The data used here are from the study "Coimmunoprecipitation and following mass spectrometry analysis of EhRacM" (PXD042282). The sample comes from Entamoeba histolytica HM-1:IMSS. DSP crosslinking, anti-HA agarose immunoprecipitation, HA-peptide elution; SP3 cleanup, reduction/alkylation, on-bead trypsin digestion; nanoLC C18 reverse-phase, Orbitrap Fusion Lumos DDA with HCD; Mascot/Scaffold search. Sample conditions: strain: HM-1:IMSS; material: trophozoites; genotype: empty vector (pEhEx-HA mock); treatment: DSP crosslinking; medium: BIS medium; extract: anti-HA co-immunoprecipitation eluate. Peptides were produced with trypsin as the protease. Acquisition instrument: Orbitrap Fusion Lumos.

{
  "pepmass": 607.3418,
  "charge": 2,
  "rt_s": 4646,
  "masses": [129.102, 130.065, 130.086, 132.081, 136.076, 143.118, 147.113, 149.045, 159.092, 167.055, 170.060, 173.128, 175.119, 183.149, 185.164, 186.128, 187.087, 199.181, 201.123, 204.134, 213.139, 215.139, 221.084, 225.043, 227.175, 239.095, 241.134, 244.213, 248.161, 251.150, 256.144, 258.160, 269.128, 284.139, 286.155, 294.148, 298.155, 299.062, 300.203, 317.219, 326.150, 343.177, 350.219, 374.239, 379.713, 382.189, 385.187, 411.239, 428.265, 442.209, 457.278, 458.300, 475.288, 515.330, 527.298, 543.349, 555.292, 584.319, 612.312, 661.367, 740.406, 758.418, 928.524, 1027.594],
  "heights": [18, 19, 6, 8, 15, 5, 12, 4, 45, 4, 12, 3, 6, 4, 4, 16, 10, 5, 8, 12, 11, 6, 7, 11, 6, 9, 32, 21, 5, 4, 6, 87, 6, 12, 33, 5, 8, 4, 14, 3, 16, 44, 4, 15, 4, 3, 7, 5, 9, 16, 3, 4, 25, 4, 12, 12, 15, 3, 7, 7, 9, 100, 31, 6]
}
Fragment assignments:
147.11 → y1 +K
204.13 → y2 +G
317.22 → y3 +I
374.24 → y4 +G
475.29 → y5 +T
661.37 → y6 +W
758.42 → y7 +P
379.71 → y7(2+)
928.52 → y9 +GI
1027.59 → y10 +V
286.16 → b2 +WV
343.18 → b3 +G
129.10 → y1-H2O
130.09 → y1-NH3
457.28 → y5-H2O
740.41 → y7-H2O
258.16 → a2
256.14 → int(PW-CO)
284.14 → int(PW)
385.19 → int(PWT)
442.21 → int(PWTG)
555.29 → int(PWTGI)
612.31 → int(PWTGIG)
159.09 → imm W
Possible peptides:
- WVGIPWTGIGK (0.99)
PTMs: none
Chemical formula: C60H88N14O13
Theoretical neutral mass: 1212.6655 Da
Mass error: +2.9 ppm
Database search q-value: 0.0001
Source protein: Coronin (EHI_082080, C4M5U0)
Organism: Entamoeba histolytica
Observed mass: 1212.669 Da